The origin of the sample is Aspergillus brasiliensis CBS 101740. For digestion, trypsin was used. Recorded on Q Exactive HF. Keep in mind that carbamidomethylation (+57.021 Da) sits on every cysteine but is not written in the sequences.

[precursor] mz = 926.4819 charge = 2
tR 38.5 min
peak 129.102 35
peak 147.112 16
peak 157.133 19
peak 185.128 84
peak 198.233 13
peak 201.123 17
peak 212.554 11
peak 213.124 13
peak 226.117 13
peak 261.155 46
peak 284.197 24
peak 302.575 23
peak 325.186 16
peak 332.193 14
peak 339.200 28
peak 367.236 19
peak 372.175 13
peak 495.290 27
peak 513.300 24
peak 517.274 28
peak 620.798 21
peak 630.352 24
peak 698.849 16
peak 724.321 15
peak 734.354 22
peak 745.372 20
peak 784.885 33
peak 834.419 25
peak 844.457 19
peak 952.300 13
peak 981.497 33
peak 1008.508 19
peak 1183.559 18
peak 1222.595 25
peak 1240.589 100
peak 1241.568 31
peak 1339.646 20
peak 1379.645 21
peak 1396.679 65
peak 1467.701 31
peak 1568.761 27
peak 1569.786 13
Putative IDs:
#1 IAVTAGVGSDHVDLNAANK (prob. 99%)
PTMs: none
Monoisotopic mass: 1850.9486 Da
Error: +0.3 ppm
Cleavages seen: 15 of 18
Taxon: Aspergillus brasiliensis
Neutral mass: 1850.949 Da
Explained peaks:
147.112: y1
261.155: y2
332.193: y3
517.274: y5
630.352: y6
745.372: y7
844.457: y8
981.497: y9
1183.559: y11
1240.589: y12
620.798: y12^2
1339.646: y13
1396.679: y14
698.849: y14^2
1467.701: y15
734.354: y15^2
1568.761: y16
784.885: y16^2
834.419: y17^2
185.128: b2
284.197: b3
513.300: b6
1008.508: b11
1222.595: b13
129.102: y1-H2O
1379.645: y14-NH3
367.236: b4-H2O
495.290: b6-H2O
157.133: a2
201.123: int(VT)